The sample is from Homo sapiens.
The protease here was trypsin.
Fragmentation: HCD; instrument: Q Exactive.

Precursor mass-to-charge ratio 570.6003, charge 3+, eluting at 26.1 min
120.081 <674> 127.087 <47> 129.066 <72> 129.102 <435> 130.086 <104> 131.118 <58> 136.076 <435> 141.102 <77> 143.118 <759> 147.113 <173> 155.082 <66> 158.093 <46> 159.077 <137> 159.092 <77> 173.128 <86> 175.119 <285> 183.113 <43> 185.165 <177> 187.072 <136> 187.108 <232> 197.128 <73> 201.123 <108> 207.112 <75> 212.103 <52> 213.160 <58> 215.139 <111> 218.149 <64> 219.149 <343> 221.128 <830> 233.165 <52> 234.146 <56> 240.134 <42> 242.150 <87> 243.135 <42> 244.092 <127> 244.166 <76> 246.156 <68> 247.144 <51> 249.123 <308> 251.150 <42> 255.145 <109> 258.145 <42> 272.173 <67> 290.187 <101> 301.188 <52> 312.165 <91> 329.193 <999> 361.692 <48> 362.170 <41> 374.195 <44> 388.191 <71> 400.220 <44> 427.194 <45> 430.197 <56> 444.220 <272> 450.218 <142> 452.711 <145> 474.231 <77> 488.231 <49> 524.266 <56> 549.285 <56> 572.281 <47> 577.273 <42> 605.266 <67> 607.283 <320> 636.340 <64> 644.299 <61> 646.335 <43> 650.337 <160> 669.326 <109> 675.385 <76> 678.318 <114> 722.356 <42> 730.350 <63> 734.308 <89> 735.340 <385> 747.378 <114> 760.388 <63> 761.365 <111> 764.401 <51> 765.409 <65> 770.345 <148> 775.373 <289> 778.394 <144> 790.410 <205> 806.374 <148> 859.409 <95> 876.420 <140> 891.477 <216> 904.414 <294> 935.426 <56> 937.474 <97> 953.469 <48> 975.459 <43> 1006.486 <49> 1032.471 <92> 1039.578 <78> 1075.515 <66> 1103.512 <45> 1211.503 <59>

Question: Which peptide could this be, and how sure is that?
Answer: [+57.0215]-IFRDGEEAGAYDGPR (confidence 85%)

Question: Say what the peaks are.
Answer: Imm-F (120.081), GP-CO internal (127.087), AG internal (129.066), Imm-Y (136.076), a1 (143.118), GP internal (155.082), y1-NH3 (158.093), GE-CO internal (159.077), y1 (175.119), GE internal (187.072), y2-NH3 (255.145), y2 (272.173), a2 (290.187), y3-NH3 (312.165), y3 (329.193), b6²⁺ (388.191), y4-NH3 (427.194), y4 (444.220), b7²⁺ (452.711), b8²⁺ (488.231), b4-NH3 (572.281), y5 (607.283), b5 (646.335), y6 (678.318), y7 (735.340), a6 (747.378), y14²⁺ (770.345), b6 (775.373), y8 (806.374), a7 (876.420), b7 (904.414), y9 (935.426), b8 (975.459), b9 (1032.471), a10 (1075.515), b10 (1103.512)

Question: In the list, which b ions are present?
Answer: b5, b6, b7, b8, b9 and b10.

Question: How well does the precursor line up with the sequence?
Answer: A theoretical m/z of 570.6008 puts the error at -0.8 ppm.